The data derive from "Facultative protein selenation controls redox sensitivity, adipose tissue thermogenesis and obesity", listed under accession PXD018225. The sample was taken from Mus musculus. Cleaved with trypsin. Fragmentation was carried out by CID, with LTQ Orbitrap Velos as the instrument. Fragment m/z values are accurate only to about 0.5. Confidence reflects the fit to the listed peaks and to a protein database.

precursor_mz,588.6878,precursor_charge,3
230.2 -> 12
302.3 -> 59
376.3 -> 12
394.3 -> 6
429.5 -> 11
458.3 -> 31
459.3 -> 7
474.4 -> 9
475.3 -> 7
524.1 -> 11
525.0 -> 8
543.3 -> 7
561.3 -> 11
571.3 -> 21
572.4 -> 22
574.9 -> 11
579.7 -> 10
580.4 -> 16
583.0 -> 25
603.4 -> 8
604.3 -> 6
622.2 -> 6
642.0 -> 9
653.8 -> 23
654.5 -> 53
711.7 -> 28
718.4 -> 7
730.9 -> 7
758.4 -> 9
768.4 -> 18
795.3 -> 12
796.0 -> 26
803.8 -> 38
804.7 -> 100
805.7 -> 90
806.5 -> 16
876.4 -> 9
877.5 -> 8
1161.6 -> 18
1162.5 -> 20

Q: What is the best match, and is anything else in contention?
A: (+229.16)-LDLFSALGDAK(+229.16)R [high, 99%]

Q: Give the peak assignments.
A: 302.3 y3++; 458.3 b2; 459.3 b2 M+1; 524.1 y8++ or b8++; 543.3 a3; 571.3 b3; 572.4 b9-H2O++; 583.0 precursor-H2O+++; 603.4 y3; 653.8 y10++; 711.7 y11++; 758.4 y5-NH3; 795.3 b11++; 876.4 b6; 1161.6 b9

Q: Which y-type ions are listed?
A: y3, y10 and y11.